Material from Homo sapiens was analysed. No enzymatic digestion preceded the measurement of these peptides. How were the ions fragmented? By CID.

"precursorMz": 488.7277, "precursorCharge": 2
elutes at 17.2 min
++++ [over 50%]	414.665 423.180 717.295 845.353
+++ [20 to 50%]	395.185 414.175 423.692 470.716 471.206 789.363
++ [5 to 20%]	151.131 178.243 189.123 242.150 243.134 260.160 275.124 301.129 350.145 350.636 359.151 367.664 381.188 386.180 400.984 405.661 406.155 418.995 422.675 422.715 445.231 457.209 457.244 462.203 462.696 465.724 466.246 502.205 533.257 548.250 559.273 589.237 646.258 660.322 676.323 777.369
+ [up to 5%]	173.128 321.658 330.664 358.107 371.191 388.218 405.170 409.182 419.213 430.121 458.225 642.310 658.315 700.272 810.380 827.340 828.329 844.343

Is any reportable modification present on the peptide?
Modifications to report: none.

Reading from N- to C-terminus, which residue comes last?
L/I, that is, leucine or isoleucine.

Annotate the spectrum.
- y2 +QL, 260.16
- y4 +GA, 388.22
- y7 +SNS, 676.32
- b2 +YH, 301.13
- b4 +SN, 502.21
- b5 +S, 589.24
- b6 +G, 646.26
- b7 +A, 717.30
- b7(2+), 359.15
- b8 +Q, 845.35
- b8(2+), 423.18
- y2-18, 242.15
- y2-17, 243.13
- y4-17, 371.19
- y5-18, 457.24
- y5-17, 458.23
- y7-18, 658.32
- b7-17, 700.27
- b7-18(2+), 350.15
- b7-17(2+), 350.64
- b8-18, 827.34
- b8-17, 828.33
- b8-18(2+), 414.18
- b8-17(2+), 414.67

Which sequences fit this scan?
YHSNSGAQL
Estimated confidence: very high

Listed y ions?
y2, y4 and y7.